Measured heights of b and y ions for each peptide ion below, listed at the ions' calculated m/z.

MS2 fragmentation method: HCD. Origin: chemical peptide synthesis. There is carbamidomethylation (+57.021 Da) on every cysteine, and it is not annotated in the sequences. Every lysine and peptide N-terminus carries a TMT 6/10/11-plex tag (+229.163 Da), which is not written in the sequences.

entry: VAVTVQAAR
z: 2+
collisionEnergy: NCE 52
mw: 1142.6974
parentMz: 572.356
mz_values: [175.119, 246.156, 317.193, 329.239, 400.276, 445.252, 499.344, 544.320, 600.392, 645.368, 699.460, 744.436, 815.473, 827.519]
intensity_values: [100, 22, 11, 64, 86, 7, 61, 8, 58, 4, 8, 3, 7, 1]
annotation: ["y1", "y2", "y3", "b1", "b2", "y4", "b3", "y5", "b4", "y6", "b5", "y7", "y8", "b6"]

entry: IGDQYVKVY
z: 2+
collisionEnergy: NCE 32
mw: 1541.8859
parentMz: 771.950
mz_values: [343.254, 400.276, 515.303, 631.879, 638.407, 643.361, 681.413, 737.476, 806.425, 900.539, 905.493, 1028.598, 1143.625, 1200.646]
intensity_values: [29, 8, 100, 93, 35, 17, 78, 18, 29, 19, 33, 61, 8, 46]
annotation: ["b1", "b2", "b3", "b7++", "y3", "b4", "b8++", "y4", "b5", "y5", "b6", "y6", "y7", "y8"]

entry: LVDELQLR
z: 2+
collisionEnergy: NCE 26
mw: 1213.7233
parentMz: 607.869
mz_values: [557.350, 658.388, 686.392, 927.535]
intensity_values: [100, 100, 50, 50]
annotation: ["b3", "y5", "b4", "b6"]

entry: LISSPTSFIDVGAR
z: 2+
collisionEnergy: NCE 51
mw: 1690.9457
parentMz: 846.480
mz_values: [175.119, 246.156, 303.178, 343.254, 402.246, 456.338, 517.273, 543.370, 630.402, 828.503, 864.457, 915.535]
intensity_values: [73, 7, 14, 100, 78, 35, 4, 24, 23, 3, 1, 2]
annotation: ["y1", "y2", "y3", "b1", "y4", "b2", "y5", "b3", "b4", "b6", "y8", "b7"]

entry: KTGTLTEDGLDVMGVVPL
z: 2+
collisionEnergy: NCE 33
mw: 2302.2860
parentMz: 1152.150
mz_values: [229.155, 328.223, 587.428, 681.387, 688.476, 737.930, 795.443, 844.977, 846.545, 910.497, 939.008, 959.629, 988.542, 1038.077, 1060.677, 1189.719, 1304.746, 1361.768, 1474.852, 1589.879, 1688.947]
intensity_values: [29, 5, 3, 6, 1, 13, 100, 61, 2, 30, 88, 3, 32, 11, 1, 2, 4, 1, 1, 2, 1]
annotation: ["y2", "y3", "b1", "b9++", "b2", "b10++", "b11++", "b12++", "b4", "b13++", "b14++", "b5", "b15++", "b16++", "b6", "b7", "b8", "b9", "b10", "b11", "b12"]

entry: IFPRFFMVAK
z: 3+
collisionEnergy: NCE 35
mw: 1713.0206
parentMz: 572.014
mz_values: [273.694, 343.254, 372.242, 376.276, 445.776, 447.313, 490.323, 519.310, 546.381, 564.333, 584.831, 612.860, 634.365, 669.883, 677.422, 686.394, 824.490, 971.559]
intensity_values: [4, 45, 61, 53, 6, 100, 33, 13, 68, 4, 17, 16, 14, 9, 31, 39, 12, 14]
annotation: ["y3++", "b1", "b4++", "y1", "b5++", "y2", "b2", "b6++", "y3", "y7++", "b7++", "y8++", "b8++", "b9++", "y4", "y9++", "y5", "y6"]

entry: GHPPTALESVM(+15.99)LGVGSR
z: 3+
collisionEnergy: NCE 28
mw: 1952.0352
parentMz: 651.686
mz_values: [175.119, 261.155, 319.172, 360.206, 368.195, 395.724, 417.729, 418.241, 424.251, 452.266, 475.262, 516.787, 521.303, 560.303, 582.308, 588.346, 609.838, 683.355, 716.877, 735.382, 739.897, 765.403, 768.408, 817.942, 834.450, 903.525, 921.482, 1032.568, 1050.525, 1163.609]
intensity_values: [11, 10, 18, 22, 7, 64, 7, 7, 100, 60, 44, 84, 5, 34, 6, 29, 14, 35, 5, 41, 10, 76, 14, 11, 16, 6, 37, 10, 29, 10]
annotation: ["y1", "b3++", "y3", "b5++", "y7++", "b6++", "y8++", "y4", "b2", "b7++", "y5", "b8++", "b3", "b9++", "y11++", "y6", "b10++", "b11++", "y14++", "y7", "b12++", "y15++", "b13++", "b14++", "y8", "b7", "y9", "b8", "y10", "y11"]

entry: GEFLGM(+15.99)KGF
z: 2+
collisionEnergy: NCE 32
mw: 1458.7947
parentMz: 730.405
mz_values: [287.192, 416.234, 563.303, 580.366, 619.354, 647.865, 676.387, 727.401, 733.408, 784.422, 880.444, 897.507, 1044.575, 1237.702]
intensity_values: [23, 81, 79, 46, 31, 25, 100, 8, 46, 31, 12, 21, 19, 88]
annotation: ["b1", "b2", "b3", "y3", "b7++", "b8++", "b4", "y4", "b5", "y5", "b6", "y6", "y7", "b7"]

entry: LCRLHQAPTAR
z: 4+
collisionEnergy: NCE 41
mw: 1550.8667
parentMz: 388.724
mz_values: [175.119, 222.632, 246.156, 303.848, 330.197, 343.254, 346.534, 347.204, 386.739, 444.257, 455.268, 503.285, 515.294, 519.297, 643.352, 659.386, 772.470, 909.529]
intensity_values: [79, 13, 20, 3, 100, 18, 6, 41, 19, 75, 52, 16, 10, 10, 8, 4, 13, 4]
annotation: ["y1", "y4++", "y2", "b5+++", "b3++", "b1", "b6+++", "y3", "b4++", "y4", "b5++", "b2", "y5", "b6++", "y6", "b3", "b4", "b5"]

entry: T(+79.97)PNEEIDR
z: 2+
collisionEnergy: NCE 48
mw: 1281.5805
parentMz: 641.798
mz_values: [175.119, 290.146, 403.230, 411.184, 532.273, 622.280, 661.315, 775.358, 872.411]
intensity_values: [100, 8, 13, 7, 9, 1, 3, 5, 9]
annotation: ["y1", "y2", "y3", "b1", "y4", "b3", "y5", "y6", "y7"]

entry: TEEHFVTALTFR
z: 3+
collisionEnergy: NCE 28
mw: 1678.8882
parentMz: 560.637
mz_values: [175.119, 322.187, 363.685, 437.219, 460.260, 486.753, 536.319, 537.277, 546.303, 572.795, 589.303, 607.356, 610.825, 708.404, 726.362, 807.472, 954.541]
intensity_values: [3, 1, 100, 63, 7, 23, 8, 6, 4, 4, 20, 11, 2, 35, 15, 21, 8]
annotation: ["y1", "y2", "b4++", "b5++", "b2", "b6++", "y4", "b7++", "y9++", "b8++", "b3", "y5", "y10++", "y6", "b4", "y7", "y8"]

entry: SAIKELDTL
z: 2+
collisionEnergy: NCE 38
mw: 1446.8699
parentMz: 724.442
mz_values: [233.150, 317.202, 388.239, 429.794, 494.316, 501.323, 550.858, 608.371, 658.895, 947.561, 987.624, 1060.645, 1131.682]
intensity_values: [2, 9, 11, 7, 26, 9, 13, 100, 11, 5, 1, 4, 3]
annotation: ["y2", "b1", "b2", "b4++", "b5++", "b3", "b6++", "b7++", "b8++", "y6", "b5", "y7", "y8"]